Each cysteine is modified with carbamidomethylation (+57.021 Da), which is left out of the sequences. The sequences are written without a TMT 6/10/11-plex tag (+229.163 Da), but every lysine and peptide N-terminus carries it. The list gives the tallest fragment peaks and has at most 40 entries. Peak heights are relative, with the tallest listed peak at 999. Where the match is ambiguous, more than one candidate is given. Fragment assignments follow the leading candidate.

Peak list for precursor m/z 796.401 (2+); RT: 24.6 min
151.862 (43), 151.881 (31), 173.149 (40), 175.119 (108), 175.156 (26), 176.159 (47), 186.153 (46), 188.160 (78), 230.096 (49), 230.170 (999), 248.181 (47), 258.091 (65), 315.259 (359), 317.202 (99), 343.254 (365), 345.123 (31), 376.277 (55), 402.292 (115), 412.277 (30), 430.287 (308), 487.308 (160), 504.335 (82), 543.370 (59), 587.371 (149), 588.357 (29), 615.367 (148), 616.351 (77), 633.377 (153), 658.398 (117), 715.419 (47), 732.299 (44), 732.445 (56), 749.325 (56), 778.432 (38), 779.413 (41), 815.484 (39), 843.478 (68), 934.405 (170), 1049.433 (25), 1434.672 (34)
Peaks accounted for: 175.12: y1; 749.33: y6; 934.41: y8; 1049.43: y9; 317.20: b1; 430.29: b2; 543.37: b3; 658.40: b4; 715.42: b5; 843.48: b6; 732.30: y6-NH3; 412.28: b2-H2O; 402.29: a2; 815.48: a6; 345.12: internal-PCS; 230.17: intact tag
Interpretation: SLLDGQPCSTER (confident, 99%)
PTMs: only the fixed ones; Calculated monoisotopic mass: 1590.7875 Da; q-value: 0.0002; Neutral mass: 1590.787 Da; Residues the ladder does not order: P7-E11

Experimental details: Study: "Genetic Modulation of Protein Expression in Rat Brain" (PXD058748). The sample derives from Rattus norvegicus. Recorded for this sample: material: whole brain. For digestion, trypsin was used. The fragmentation method was HCD, and the measurements were made on Orbitrap Fusion.